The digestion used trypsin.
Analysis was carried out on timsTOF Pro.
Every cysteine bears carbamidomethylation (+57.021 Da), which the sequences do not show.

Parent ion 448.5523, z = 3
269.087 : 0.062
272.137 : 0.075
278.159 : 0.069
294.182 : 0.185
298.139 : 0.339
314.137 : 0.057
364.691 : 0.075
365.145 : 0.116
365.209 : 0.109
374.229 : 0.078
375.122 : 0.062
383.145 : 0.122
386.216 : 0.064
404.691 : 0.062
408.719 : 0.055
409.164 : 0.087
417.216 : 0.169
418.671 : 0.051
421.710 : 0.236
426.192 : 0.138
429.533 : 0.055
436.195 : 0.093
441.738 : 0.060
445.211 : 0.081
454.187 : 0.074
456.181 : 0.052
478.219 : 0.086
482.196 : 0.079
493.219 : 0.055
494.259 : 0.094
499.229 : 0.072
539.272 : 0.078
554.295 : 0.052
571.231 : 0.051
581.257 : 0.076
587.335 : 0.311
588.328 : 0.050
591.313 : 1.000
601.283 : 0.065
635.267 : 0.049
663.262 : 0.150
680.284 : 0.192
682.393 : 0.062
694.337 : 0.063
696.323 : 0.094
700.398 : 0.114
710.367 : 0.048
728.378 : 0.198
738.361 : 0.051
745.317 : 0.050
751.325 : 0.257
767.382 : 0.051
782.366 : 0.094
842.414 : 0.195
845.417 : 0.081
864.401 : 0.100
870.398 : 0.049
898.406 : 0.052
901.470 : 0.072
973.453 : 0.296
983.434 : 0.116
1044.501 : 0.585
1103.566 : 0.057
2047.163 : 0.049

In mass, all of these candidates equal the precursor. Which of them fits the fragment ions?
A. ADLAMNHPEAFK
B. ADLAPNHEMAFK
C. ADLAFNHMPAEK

Answer: A (ADLAMNHPEAFK). The b and y ions that match come to 9 for A, 3 for B and 3 for C.

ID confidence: almost certain, 99%
Labelled peaks: {"y2+": 294.182, "int(PEA)": 298.139, "y6++": 364.691, "y7++": 421.710, "int(PEAF)": 445.211, "int(AMNH)": 454.187, "y8-H2O++": 478.219, "y4+": 494.259, "y5+": 591.313, "y6-H2O+": 710.367, "y6+": 728.378, "y7+": 842.414, "y8+": 973.453, "y9+": 1044.501}